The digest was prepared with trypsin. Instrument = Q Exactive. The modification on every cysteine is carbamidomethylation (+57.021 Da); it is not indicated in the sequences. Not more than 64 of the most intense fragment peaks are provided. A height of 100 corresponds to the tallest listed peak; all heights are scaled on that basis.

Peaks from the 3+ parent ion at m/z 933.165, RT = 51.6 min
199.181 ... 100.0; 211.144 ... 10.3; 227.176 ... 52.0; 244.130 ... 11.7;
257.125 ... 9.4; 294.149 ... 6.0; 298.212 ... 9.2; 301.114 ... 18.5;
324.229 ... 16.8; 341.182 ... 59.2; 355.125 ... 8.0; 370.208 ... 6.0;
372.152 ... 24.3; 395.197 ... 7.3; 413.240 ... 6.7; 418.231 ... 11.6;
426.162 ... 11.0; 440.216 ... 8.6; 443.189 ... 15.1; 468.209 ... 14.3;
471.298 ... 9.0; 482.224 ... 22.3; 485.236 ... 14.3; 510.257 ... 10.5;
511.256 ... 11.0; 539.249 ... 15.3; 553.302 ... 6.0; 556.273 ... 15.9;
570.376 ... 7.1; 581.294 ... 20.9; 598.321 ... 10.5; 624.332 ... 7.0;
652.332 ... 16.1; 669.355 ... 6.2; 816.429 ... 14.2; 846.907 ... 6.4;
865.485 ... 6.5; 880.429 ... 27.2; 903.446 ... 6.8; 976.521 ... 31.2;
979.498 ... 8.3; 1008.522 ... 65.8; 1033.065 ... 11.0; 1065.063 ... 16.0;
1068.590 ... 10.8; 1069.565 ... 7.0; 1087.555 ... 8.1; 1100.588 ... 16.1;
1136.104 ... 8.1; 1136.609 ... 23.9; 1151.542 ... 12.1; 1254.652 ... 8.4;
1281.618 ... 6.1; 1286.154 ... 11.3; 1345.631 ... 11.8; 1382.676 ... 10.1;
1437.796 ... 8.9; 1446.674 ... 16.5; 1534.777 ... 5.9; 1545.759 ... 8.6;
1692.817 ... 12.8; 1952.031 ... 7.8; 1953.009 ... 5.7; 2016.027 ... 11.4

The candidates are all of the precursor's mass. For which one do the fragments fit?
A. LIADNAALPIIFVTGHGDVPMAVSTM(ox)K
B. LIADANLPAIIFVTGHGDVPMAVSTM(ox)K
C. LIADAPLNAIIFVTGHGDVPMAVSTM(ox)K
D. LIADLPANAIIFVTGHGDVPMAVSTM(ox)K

A

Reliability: very strong, 99%
Interpreted peaks: 199.181 (a2), 211.144 (internal-LP), 227.176 (b2), 257.125 (internal-NAA), 294.149 (y2), 298.212 (b3), 301.114 (internal-ADN), 324.229 (internal-LPI), 370.208 (internal-NAAL), 372.152 (internal-ADNA), 395.197 (y3), 413.240 (b4), 418.231 (y4-CH4SO), 471.298 (internal-PIIF), 482.224 (y4), 510.257 (b5-NH3), 539.249 (y10-NH3++), 581.294 (y5), 598.321 (b6), 652.332 (y6), 669.355 (b7), 816.429 (y8-CH4SO), 846.907 (y16++), 880.429 (y8), 903.446 (y17++), 976.521 (y19-CH4SO++), 979.498 (y9), 1008.522 (y19++), 1033.065 (y20-CH4SO++), 1065.063 (y20++), 1100.588 (y21++), 1136.104 (y22++), 1151.542 (y11), 1286.154 (y25++), 1345.631 (y13), 1382.676 (y14-CH4SO), 1446.674 (y14), 1545.759 (y15), 1692.817 (y16), 1952.031 (y19-CH4SO), 2016.027 (y19)